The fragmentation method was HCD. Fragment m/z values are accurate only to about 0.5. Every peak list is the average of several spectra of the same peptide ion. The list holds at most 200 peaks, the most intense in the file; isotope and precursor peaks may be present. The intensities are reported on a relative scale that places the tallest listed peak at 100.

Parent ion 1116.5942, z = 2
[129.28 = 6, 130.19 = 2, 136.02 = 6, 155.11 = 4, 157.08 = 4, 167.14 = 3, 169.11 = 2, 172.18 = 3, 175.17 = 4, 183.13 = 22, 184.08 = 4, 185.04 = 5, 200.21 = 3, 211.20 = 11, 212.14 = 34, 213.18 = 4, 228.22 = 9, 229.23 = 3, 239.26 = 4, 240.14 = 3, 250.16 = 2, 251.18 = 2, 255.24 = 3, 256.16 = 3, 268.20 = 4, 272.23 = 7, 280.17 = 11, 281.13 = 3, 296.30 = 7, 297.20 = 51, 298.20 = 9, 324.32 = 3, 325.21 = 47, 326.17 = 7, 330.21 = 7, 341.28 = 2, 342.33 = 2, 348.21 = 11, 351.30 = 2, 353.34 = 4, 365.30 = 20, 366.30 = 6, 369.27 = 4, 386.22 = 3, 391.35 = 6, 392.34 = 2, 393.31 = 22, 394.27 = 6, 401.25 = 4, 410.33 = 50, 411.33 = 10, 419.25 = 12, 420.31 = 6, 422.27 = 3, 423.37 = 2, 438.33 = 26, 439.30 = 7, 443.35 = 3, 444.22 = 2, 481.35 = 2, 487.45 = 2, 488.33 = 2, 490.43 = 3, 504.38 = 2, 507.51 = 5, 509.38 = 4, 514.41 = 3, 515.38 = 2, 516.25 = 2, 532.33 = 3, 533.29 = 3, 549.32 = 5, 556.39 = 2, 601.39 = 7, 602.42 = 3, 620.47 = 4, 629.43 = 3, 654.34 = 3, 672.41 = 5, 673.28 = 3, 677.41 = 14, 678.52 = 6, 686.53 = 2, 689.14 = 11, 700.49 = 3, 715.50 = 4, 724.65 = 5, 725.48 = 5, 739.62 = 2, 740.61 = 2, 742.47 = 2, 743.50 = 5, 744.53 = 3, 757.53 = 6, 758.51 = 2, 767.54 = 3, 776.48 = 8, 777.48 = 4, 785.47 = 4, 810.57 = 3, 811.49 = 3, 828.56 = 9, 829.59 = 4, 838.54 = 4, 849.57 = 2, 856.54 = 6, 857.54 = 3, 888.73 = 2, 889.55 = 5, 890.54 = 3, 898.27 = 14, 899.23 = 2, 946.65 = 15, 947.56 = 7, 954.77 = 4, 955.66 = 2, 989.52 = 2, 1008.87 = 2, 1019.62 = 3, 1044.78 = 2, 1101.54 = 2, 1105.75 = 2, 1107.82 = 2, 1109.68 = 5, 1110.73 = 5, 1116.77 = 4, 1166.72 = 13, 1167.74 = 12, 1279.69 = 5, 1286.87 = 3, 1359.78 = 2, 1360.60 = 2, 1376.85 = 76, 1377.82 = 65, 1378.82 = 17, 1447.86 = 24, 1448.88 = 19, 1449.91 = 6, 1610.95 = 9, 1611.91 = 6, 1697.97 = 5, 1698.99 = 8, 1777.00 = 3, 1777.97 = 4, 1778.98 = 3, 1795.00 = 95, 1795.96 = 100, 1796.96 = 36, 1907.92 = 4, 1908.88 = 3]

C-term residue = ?
Arginine (R).

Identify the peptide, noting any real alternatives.
  GGPLLPSYAPLGYGLVGAYNPR (confidence 0.99)

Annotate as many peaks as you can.
y1 (175.17), y2 (272.23), y3 (386.22), y4 (549.32), y5 (620.47), y6 (677.41), y7 (776.48), y8 (889.55), y9 (946.65), y10 (1109.68), y11 (1166.72), y12 (1279.69), y13 (1376.85), y13++ (689.14), y14 (1447.86), y15 (1610.95), y16 (1697.97), y17 (1795.00), y17++ (898.27), b3 (212.14), b4 (325.21), b5 (438.33), b8 (785.47), b9 (856.54), b13 (1286.87), y2-NH3 (255.24), y3-NH3 (369.27), y4-NH3 (532.33), y13-NH3 (1359.78), y17-H2O (1777.00), y17-NH3 (1777.97), b8-H2O (767.54), b9-H2O (838.54), b12-H2O (1105.75), a4 (297.20), a5 (410.33), a8 (757.53), a9 (828.56), b5 isotope (439.30), y6 isotope (678.52), y7 isotope (777.48), b9 isotope (857.54), y8 isotope (890.54), y9 isotope (947.56), y11 isotope (1167.74), y13-NH3 isotope (1360.60), y13 isotope (1377.82), y14 isotope (1448.88), y15 isotope (1611.91), y17-NH3 isotope (1778.98), y17 isotope (1795.96)

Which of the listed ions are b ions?
b3, b4, b5, b8, b9 and b13.

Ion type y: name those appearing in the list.
y1, y2, y3, y4, y5, y6, y7, y8, y9, y10, y11, y12, y13, y14, y15, y16 and y17.